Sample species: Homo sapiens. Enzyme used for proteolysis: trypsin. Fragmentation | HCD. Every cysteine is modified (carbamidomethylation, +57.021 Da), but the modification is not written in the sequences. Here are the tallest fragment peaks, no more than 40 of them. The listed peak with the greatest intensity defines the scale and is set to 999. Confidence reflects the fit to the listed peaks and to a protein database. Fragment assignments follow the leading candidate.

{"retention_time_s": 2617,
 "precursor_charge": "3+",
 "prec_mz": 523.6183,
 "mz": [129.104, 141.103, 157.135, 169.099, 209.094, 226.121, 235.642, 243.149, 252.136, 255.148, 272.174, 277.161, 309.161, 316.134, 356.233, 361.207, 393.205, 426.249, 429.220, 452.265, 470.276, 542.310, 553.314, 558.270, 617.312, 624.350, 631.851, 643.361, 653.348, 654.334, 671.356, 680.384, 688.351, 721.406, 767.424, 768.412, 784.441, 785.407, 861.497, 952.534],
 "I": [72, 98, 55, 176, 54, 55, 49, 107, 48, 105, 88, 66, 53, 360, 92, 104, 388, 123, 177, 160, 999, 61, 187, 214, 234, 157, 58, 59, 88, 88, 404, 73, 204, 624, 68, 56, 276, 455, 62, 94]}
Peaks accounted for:
272.174  y2 +PR
470.276  y4 +PT
235.642  y4(2+)
617.312  y5 +M[Oxidation]
309.161  y5(2+)
688.351  y6 +A
785.407  y7 +P
393.205  y7(2+)
243.149  b2 +NK
558.270  b4 +WE
671.356  b5 +I
784.441  b6 +L
952.534  b8 +PA
255.148  y2-17
452.265  y4-18
553.314  y5-64
277.161  y5-64(2+)
624.350  y6-64
721.406  y7-64
361.207  y7-64(2+)
226.121  b2-17
653.348  b5-18
654.334  b5-17
643.361  a5
141.103  PA-28 internal
169.099  PA internal
316.134  WE internal
429.220  WEI internal
Best match: NKWEILPAM[Oxidation]PTPR (prob. 0.99)
Calculated monoisotopic mass: 1567.8181 Da; Explained intensity: 88%; Cleavages seen: 8 of 12; Protein match: Kelch domain-containing protein 8A (KLHDC8A, Q8IYD2); Protein positions: 304-316; Protein's organism: Homo sapiens; Precursor neutral mass: 1567.833 Da; Stretches of unproven order: N1-K2, W3-E4, P10-T11, P12-R13